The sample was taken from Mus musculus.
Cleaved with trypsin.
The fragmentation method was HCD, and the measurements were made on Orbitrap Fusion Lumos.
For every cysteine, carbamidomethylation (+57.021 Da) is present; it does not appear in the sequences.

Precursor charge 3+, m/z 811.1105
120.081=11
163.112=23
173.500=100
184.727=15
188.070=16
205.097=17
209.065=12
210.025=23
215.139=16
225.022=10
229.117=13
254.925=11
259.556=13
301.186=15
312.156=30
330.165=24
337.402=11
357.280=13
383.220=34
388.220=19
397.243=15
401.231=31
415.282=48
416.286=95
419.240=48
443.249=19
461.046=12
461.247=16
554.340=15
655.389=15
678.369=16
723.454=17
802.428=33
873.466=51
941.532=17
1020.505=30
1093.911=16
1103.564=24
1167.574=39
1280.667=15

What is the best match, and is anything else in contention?
LDTLVLTANPLIFM(+15.99)AETALSGPK
Est. probability: 99%

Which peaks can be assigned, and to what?
mz,ion
301.186,y3
388.220,y4
802.428,y8
873.466,y9
1020.505,y10
1167.574,y11
1280.667,y12
229.117,b2
330.165,b3
443.249,b4
941.532,b9
554.340,y6-H2O
655.389,y7-H2O
1103.564,y11-CH4SO
312.156,b3-H2O
120.081,imm(F)

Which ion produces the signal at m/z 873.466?
The peak at m/z 873.466 comes from y9, that is, the last 9 residues (AETALSGPK), charge 1+.

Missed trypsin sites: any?
The peptide contains none.